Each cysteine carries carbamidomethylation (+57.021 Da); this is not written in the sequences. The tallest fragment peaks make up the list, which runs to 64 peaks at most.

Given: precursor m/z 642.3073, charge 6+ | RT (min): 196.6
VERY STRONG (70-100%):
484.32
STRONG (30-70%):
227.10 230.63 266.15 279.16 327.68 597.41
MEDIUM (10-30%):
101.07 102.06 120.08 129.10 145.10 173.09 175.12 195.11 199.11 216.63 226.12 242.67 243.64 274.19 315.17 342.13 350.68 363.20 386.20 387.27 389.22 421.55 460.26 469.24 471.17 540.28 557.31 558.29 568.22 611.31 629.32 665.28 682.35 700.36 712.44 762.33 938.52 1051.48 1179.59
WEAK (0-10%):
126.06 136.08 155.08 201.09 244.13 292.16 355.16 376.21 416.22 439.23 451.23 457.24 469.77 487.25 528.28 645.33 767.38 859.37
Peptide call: TAATAAAAAAEPPAPPPPPPPEEDPEQDS[Phospho]GPEDLPLVR
Estimated probability: 90%
Runners-up: none close
Chemical formula: C165H255N42O62P; Calculated monoisotopic mass: 3847.7830 Da; Error: +4.5 ppm; Share of listed intensity explained: 69%; Bonds covered: 14 of 37; From protein: Retinoblastoma-associated protein (RB1, P06400); Residues: 9-46; Organism: Homo sapiens; Order not fixed by the main ion series: T1-A2, T4-A5, A10-G30, P31-E32
Peak identities:
101.07 → imm Q
102.06 → imm E
145.10 → a2
155.08 → b2-H2O
173.09 → b2
175.12 → y1
195.11 → PP internal
199.11 → EP-CO internal
201.09 → AE internal
226.12 → b3-H2O
227.10 → EP internal
242.67 → y4^2+
244.13 → b3
266.15 → PPA internal
274.19 → y2
292.16 → PPP internal
315.17 → AATA internal
342.13 → EDP internal
355.16 → PEQ internal
363.20 → PPAP internal
387.27 → y3
389.22 → PPPP internal
416.22 → b5
460.26 → PPAPP internal
469.24 → b6-H2O
469.77 → y8^2+
471.17 → PEED internal
484.32 → y4
487.25 → b6
540.28 → b7-H2O
557.31 → PPAPPP internal
558.29 → b7
568.22 → PPEED internal
597.41 → y5
611.31 → b8-H2O
629.32 → b8
665.28 → PPPEED internal
682.35 → b9-H2O
700.36 → b9
712.44 → y6
767.38 → y14-H3PO4^2+
938.52 → y8
1179.59 → y11-H3PO4

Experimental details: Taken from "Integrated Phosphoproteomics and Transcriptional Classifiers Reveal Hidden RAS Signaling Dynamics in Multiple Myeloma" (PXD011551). Sample species: Homo sapiens. Sample conditions: health: multiple myeloma; strain: AMO-1; extract: phosphopeptide enrichment (Fe3+-IMAC). Digestion was done with trypsin. Spectra were acquired by HCD fragmentation; the instrument was Q Exactive Plus.